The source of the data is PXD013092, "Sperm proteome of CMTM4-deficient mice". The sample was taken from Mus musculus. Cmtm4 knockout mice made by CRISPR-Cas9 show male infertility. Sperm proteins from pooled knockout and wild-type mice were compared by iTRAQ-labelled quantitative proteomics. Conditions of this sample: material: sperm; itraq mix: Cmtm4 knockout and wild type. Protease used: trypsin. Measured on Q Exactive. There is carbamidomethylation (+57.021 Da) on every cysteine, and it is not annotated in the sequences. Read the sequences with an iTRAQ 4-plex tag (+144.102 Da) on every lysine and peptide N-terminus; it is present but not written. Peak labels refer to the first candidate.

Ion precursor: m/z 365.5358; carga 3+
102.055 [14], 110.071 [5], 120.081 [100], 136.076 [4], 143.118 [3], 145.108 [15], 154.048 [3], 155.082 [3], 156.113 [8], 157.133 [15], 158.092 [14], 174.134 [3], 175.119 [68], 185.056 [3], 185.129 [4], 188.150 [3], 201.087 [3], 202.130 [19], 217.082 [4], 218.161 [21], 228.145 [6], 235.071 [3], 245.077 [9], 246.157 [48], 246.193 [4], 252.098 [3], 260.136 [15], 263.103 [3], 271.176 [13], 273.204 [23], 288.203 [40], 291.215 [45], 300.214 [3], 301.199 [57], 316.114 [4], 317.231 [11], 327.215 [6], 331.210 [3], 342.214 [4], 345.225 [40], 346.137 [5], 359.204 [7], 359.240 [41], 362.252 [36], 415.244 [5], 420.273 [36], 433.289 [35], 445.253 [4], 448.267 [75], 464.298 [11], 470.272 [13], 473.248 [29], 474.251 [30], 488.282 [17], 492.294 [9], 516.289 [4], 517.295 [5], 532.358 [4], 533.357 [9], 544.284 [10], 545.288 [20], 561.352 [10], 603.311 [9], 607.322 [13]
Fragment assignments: 102.055 immonium E | 120.081 immonium F | 145.108 tag ion | 157.133 AI-CO internal | 158.092 y1-NH3 | 175.119 y1 | 185.129 AI internal | 201.087 EA internal | 217.082 DE-CO internal | 218.161 a1 | 245.077 DE internal | 246.157 b1 | 263.103 FD internal | 271.176 y2-NH3 | 288.203 y2 | 316.114 DEA internal | 317.231 a2 | 327.215 b2-H2O | 342.214 y3-NH3 | 345.225 b2 | 359.240 y3 | 464.298 a3 | 470.272 y4-H2O | 488.282 y4 | 492.294 b3 | 603.311 y5 | 607.322 b4
Match: TVFDEAIR, high
Elemental formula: C46[13C]3H79N12[15N]O15 | Calculated mass: 1093.5890 Da | Mass error: -3.1 ppm | Share of listed intensity explained: 50% | Bonds covered: 7 of 7 | Order not shown by the fragments: none